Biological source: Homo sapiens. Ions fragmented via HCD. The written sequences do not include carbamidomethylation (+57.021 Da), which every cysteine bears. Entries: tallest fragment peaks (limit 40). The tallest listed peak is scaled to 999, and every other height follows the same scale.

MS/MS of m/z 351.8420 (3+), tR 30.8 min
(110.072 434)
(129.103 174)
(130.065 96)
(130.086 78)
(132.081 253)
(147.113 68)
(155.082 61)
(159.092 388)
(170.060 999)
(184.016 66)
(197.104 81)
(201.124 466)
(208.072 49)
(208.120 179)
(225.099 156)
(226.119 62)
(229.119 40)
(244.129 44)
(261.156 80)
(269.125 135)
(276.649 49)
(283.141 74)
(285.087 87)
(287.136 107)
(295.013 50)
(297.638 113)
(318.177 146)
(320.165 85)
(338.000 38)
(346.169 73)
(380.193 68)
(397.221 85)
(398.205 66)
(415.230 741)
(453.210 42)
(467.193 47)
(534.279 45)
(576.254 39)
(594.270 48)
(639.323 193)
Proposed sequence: WDISHPGNK
Estimated confidence: near certain
Elemental formula: C47H68N14O14; Explained intensity: 63%; Measured neutral mass: 1052.504 Da; Residues whose order the peaks leave open: W1-I3
Marked peaks: imm(H) (110.072); y1-H2O (129.103); y1-NH3 (130.086); y1 (147.113); int(PG) (155.082); imm(W) (159.092); int(SH-CO) (197.104); int(IS) (201.124); y4++ (208.120); int(SH) (225.099); int(DI) (229.119); y2-NH3 (244.129); y2 (261.156); int(PGN) (269.125); y5++ (276.649); y3 (318.177); y6++ (320.165); parent-NH3+++ (346.169); y4-H2O (397.221); y4-NH3 (398.205); y4 (415.230); int(DISH) (453.210); y6 (639.323)